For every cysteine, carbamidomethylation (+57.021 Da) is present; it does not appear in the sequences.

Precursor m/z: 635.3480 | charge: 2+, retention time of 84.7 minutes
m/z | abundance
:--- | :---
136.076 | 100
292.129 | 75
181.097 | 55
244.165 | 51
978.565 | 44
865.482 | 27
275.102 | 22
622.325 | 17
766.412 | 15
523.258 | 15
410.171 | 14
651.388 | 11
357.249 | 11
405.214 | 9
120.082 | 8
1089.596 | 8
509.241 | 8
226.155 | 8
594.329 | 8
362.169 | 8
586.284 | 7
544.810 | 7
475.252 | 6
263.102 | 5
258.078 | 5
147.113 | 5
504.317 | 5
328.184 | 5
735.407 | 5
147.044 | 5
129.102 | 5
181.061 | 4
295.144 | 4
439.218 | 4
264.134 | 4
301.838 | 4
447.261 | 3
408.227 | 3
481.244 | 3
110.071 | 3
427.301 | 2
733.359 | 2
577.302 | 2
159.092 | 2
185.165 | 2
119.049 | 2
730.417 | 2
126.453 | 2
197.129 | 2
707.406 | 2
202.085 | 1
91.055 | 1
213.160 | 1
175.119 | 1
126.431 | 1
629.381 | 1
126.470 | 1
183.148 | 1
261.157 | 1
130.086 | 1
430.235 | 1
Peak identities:
y1 +K: 147.113
y2 +P: 244.165
y3 +L: 357.249
y4 +F: 504.317
y5 +F: 651.388
y6 +D: 766.412
y7 +V: 865.482
y8 +I: 978.565
b2 +YQ: 292.129
b3 +I: 405.214
y1-H2O: 129.102
y1-NH3: 130.086
y2-H2O: 226.155
y9-NH3: 1089.596
y9-H2O++: 544.810
b2-NH3: 275.102
a2: 264.134
internal IV-CO: 185.165
internal IV: 213.160
internal FL: 261.157
internal DF: 263.102
internal FF: 295.144
internal IVD: 328.184
internal VDF: 362.169
internal FFL: 408.227
internal DFF: 410.171
internal IVDF: 475.252
internal VDFF: 509.241
internal DFFL: 523.258
F immonium: 120.082
Y immonium: 136.076
Suggested sequence: YQIVDFFLPK
Reliability: high
Close rivals: -
Monoisotopic mass: 1268.6805 Da | Mass error: +0.7 ppm | Share of listed intensity explained: 77% | Backbone bonds with an ion: 8 of 9 | Protein match: Small ribosomal subunit protein uS5 (SMACR_07419, A0A8S8ZMB3) | Residues: 76-85 | Precursor neutral mass: 1268.681 Da | Peptide ends: one end was not made by the enzyme | Stretches of unproven order: Y1-Q2

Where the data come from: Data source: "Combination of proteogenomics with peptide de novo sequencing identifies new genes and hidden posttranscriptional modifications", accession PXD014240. The sample comes from Sordaria macrospora. Recorded for this sample: strain: R19027 (wild type); genotype: wild type; genome: PRJNA391581; material: mycelium; time: 7 days; medium: BMM liquid medium; method: trypsin digestion, pH 8. Digestion: trypsin.